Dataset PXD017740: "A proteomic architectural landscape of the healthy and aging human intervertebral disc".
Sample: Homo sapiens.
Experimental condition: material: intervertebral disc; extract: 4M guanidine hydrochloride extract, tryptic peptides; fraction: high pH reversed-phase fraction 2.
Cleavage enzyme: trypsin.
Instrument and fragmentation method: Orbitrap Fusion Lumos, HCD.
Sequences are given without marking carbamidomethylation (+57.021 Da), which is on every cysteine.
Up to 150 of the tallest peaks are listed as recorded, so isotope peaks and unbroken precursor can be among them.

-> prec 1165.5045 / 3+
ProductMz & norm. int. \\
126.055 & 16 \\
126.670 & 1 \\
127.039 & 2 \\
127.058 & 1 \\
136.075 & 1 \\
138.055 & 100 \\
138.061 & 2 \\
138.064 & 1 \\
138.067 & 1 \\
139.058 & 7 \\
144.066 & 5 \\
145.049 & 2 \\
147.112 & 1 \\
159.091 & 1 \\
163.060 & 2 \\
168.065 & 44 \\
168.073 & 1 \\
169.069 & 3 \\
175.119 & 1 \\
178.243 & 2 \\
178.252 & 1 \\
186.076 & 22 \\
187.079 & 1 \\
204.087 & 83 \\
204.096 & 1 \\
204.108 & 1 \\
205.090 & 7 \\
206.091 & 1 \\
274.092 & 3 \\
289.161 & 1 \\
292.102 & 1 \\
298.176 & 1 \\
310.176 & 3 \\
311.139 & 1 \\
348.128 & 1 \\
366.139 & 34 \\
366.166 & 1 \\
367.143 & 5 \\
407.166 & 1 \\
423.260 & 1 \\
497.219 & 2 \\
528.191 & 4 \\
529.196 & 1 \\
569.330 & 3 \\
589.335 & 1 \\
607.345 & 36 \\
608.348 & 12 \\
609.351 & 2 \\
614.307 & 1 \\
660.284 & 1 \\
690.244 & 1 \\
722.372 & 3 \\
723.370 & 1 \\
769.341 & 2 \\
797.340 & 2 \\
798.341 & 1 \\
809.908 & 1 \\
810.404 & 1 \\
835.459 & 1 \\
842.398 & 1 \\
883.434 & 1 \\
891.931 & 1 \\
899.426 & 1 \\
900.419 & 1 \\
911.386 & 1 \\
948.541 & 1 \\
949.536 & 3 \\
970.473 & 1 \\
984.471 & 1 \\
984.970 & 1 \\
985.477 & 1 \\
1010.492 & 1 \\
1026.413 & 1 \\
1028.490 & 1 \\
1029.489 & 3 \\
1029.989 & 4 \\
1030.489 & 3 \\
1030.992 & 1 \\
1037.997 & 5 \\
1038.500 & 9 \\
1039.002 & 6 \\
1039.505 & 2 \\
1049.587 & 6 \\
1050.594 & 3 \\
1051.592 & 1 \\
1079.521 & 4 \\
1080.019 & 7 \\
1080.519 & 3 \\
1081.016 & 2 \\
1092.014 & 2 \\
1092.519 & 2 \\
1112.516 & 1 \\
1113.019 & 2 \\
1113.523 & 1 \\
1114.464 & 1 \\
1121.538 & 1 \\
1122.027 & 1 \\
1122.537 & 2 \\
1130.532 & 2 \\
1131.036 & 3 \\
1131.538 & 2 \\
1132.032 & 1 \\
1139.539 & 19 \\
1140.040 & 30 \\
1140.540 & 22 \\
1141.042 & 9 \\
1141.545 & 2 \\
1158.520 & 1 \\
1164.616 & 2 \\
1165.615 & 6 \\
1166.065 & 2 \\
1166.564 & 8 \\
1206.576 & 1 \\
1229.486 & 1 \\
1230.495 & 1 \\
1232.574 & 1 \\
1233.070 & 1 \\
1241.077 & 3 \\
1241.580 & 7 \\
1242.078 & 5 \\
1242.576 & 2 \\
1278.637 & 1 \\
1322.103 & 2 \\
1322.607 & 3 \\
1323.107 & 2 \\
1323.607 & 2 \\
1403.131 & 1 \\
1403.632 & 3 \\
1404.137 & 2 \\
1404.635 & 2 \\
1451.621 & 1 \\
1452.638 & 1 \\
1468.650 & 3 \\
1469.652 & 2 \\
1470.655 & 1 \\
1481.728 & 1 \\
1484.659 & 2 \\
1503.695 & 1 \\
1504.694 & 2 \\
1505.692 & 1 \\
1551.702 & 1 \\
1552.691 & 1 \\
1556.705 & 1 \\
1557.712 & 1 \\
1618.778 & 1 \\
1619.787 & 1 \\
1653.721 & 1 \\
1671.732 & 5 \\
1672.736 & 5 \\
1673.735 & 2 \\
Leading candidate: YFWYHN(+1419.50)DTLLDPSLYK, probable
Elemental formula: C155H224N24O67
Monoisotopic mass: 3493.4859 Da
Error: +1.7 ppm
Bond coverage: 10 of 15
Precursor neutral mass: 3493.492 Da
Order taken from the database: Y1-F2, Y4-H5, N6-D7, P12-S13
Fragment ions:
m/z 147.11: y1
m/z 310.18: y2
m/z 423.26: y3
m/z 607.35: y5
m/z 722.37: y6
m/z 948.54: y8
m/z 1049.59: y9
m/z 311.14: b2
m/z 497.22: b3
m/z 797.34: b5
m/z 1468.65: b11
m/z 589.34: y5-H2O
m/z 1451.62: b11-NH3
m/z 769.34: a5
m/z 138.06: oxonium HexNAc fragment
m/z 144.07: oxonium HexNAc fragment
m/z 168.07: oxonium HexNAc-2H2O
m/z 186.08: oxonium HexNAc-H2O
m/z 204.09: oxonium HexNAc
m/z 366.14: oxonium HexHexNAc
m/z 528.19: oxonium Hex2HexNAc
m/z 1038.00: Y0++
m/z 1139.54: Y1++
m/z 1241.08: Y2++
m/z 1322.10: Y3++
m/z 298.18: PSL internal
m/z 159.09: imm(W)
m/z 169.07: oxonium HexNAc-2H2O isotope
m/z 187.08: oxonium HexNAc-H2O isotope
m/z 205.09: oxonium HexNAc isotope
m/z 206.09: oxonium HexNAc 2nd isotope
m/z 367.14: oxonium HexHexNAc isotope
m/z 529.20: oxonium Hex2HexNAc isotope
m/z 608.35: y5 isotope
m/z 609.35: y5 2nd isotope
m/z 723.37: y6 isotope
m/z 798.34: b5 isotope
m/z 1038.50: Y0++ isotope
m/z 1039.00: Y0++ 2nd isotope
m/z 1039.51: Y0++ 3rd isotope
m/z 1050.59: y9 isotope
m/z 1051.59: y9 2nd isotope
m/z 1140.04: Y1++ isotope
m/z 1140.54: Y1++ 2nd isotope
m/z 1141.04: Y1++ 3rd isotope
m/z 1241.58: Y2++ isotope
m/z 1242.08: Y2++ 2nd isotope
m/z 1242.58: Y2++ 3rd isotope
m/z 1322.61: Y3++ isotope
m/z 1323.11: Y3++ 2nd isotope
m/z 1323.61: Y3++ 3rd isotope
m/z 1469.65: b11 isotope
m/z 1470.66: b11 2nd isotope